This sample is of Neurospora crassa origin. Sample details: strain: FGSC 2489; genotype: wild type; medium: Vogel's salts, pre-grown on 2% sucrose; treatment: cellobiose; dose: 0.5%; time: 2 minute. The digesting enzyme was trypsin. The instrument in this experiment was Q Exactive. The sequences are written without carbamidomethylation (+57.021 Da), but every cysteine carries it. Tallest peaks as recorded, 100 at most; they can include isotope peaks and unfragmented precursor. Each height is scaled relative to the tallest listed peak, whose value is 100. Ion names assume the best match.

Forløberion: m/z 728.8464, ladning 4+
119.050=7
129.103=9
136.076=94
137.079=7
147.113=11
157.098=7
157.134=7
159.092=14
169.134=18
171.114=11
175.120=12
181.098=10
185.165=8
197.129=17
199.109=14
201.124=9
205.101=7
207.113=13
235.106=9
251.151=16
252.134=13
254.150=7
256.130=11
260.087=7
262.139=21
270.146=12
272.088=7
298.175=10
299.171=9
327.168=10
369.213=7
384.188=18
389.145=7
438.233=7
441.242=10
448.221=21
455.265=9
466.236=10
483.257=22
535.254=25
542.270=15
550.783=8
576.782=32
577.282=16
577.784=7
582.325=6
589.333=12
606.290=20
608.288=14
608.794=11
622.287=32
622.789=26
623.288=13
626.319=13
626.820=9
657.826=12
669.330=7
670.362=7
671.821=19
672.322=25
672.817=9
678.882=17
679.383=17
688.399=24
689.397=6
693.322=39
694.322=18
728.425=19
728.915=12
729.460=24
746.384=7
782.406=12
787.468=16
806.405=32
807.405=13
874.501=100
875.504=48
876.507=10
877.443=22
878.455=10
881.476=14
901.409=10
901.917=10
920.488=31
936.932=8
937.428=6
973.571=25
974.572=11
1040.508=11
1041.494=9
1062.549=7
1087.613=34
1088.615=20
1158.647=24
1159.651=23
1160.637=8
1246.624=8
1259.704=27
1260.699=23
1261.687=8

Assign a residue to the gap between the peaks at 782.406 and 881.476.
The gap is 99.070, which matches valine (V), residue mass 99.068.

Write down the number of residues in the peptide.
The peptide has 27 residues.

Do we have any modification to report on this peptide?
No, nothing to report.

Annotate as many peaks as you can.
129.10 y1-H2O
136.08 Y immonium
137.08 Y immonium M+1
147.11 y1
159.09 W immonium
251.15 b2
260.09 internal-SDG
262.14 y2
389.15 internal-SWD
441.24 b8(2+)
448.22 y3
535.25 y4
542.27 b10(2+)
606.29 y5
622.29 b11(2+)
622.79 b11(2+) M+1
623.29 b11(2+) M+2
671.82 b12(2+)
672.32 b12(2+) M+1
693.32 y6
694.32 y6 M+1
782.41 b7
806.41 y7
807.41 y7 M+1
877.44 y8
881.48 b8
936.93 b18(2+)
937.43 b18(2+) M+1
1040.51 y9

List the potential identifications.
LHGHSHIVSDCVISSDGAYALSASWDK (prob. 0.99)

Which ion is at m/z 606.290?
The identity of the m/z 606.290 peak is y5: the last 5 residues (ASWDK), charge 1+.

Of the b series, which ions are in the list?
b2, b7, b8, b10, b11, b12 and b18.

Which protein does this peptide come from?
Small ribosomal subunit protein RACK1 (cpc-2, Q01369), residues 59 to 85.